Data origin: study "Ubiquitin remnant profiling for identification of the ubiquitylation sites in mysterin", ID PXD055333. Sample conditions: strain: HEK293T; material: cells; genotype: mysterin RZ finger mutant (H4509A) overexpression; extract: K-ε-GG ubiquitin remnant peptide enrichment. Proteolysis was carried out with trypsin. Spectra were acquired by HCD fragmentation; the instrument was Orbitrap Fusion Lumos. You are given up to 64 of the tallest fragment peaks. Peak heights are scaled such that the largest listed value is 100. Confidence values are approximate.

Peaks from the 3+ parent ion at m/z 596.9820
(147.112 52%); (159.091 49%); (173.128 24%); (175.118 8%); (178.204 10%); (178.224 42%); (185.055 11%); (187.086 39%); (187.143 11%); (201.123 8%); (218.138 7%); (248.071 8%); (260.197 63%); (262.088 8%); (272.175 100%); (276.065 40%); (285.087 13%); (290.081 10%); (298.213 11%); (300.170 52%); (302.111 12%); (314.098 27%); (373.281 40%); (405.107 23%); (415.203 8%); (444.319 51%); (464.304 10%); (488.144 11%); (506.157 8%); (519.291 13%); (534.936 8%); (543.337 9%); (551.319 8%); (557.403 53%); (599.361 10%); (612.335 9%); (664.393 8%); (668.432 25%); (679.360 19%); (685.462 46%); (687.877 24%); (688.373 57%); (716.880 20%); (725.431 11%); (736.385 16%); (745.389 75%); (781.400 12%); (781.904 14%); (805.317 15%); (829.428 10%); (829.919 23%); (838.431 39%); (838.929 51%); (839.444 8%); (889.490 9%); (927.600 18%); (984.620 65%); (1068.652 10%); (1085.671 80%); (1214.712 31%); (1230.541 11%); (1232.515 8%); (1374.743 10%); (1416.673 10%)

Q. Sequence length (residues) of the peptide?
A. The peptide has 14 residues.

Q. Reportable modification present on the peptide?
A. Yes. Present: carbamidomethylation on C4 and a diglycine remnant of ubiquitin on K8.

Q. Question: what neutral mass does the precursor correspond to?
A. 1787.924 Da, found by subtracting 1.00728 from the m/z and multiplying the difference by 3.

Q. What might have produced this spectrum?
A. LWDC(+57.02)ETGK(+114.04)QLALLK [near certain]

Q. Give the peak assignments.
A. 147.112 (y1), 159.091 (Imm-W), 187.143 (y3 2+), 248.071 (internal-DC(+57.02)-CO), 260.197 (y2), 262.088 (internal-C(+57.02)E-CO), 272.175 (a2), 276.065 (internal-DC(+57.02)), 290.081 (internal-C(+57.02)E), 298.213 (internal-LAL), 300.170 (b2), 373.281 (y3), 405.107 (internal-DC(+57.02)E), 415.203 (b3), 444.319 (y4), 464.304 (y7 2+), 506.157 (internal-DC(+57.02)ET), 543.337 (y9 2+), 557.403 (y5), 668.432 (y6-NH3), 679.360 (y11-NH3 2+), 685.462 (y6), 687.877 (y11 2+), 736.385 (y12-H2O 2+), 745.389 (y12 2+), 805.317 (b6), 829.428 (y13-H2O 2+), 829.919 (y13-NH3 2+), 838.431 (y13 2+), 838.929 (y13 2+ isotope), 927.600 (y7), 984.620 (y8), 1068.652 (y9-NH3), 1085.671 (y9), 1214.712 (y10), 1374.743 (y11), 1416.673 (b11)